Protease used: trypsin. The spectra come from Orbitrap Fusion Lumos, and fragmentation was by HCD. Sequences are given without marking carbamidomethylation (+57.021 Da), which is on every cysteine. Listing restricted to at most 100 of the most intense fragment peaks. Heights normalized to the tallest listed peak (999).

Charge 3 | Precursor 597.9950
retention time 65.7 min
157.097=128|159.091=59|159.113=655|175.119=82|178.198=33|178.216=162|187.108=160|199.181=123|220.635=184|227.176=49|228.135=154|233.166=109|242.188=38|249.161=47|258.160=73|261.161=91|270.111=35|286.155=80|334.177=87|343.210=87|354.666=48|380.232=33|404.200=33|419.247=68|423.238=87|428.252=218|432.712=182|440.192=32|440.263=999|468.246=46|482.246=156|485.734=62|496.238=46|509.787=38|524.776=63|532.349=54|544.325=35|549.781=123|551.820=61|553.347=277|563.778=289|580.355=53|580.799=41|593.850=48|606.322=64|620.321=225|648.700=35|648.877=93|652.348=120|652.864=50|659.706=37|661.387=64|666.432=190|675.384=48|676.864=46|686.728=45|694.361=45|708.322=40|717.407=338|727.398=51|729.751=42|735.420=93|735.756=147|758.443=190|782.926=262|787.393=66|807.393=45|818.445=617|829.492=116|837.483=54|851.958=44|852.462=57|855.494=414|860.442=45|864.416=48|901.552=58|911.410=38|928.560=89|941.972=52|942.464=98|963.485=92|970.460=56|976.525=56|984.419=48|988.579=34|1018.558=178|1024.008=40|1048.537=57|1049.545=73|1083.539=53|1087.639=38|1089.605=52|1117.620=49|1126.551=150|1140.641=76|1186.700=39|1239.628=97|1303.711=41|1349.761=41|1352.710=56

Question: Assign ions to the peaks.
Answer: 175.119 y1 +R | 343.210 y3 +PA | 440.263 y4 +P | 220.635 y4^2+ | 553.347 y5 +L | 666.432 y6 +L | 829.492 y7 +Y | 928.560 y8 +V | 1140.641 y10 +PD | 648.877 y11^2+ +R | 717.407 y12^2+ +H | 782.926 y13^2+ +M | 818.445 y14^2+ +A | 157.097 b2 +GV | 228.135 b3 +A | 496.238 b5 +MH | 864.416 b8 +RPD | 432.712 b8^2+ | 963.485 b9 +V | 482.246 b9^2+ | 1126.551 b10 +Y | 563.778 b10^2+ | 1239.628 b11 +L | 620.321 b11^2+ | 1352.710 b12 +L | 676.864 b12^2+ | 423.238 y4-NH3 | 199.181 LL-CO internal | 227.176 LL internal

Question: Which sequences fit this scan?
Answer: GVAMHRPDVYLLPPAR
Posterior probability: 0.99

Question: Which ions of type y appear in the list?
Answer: y1, y3, y4, y5, y6, y7, y8, y10, y11, y12, y13 and y14.

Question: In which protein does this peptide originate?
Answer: Ig-like domain-containing protein (EGK_18625, G7MWV9), residues 470 to 485; the same sequence is also encoded elsewhere (other genes: 6).

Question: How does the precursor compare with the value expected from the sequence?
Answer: The calculated m/z is 597.9944, so the error is +1.0 ppm.

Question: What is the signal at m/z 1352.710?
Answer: The signal at m/z 1352.710 is annotated b12: the first 12 residues (GVAMHRPDVYLL), charge 1+.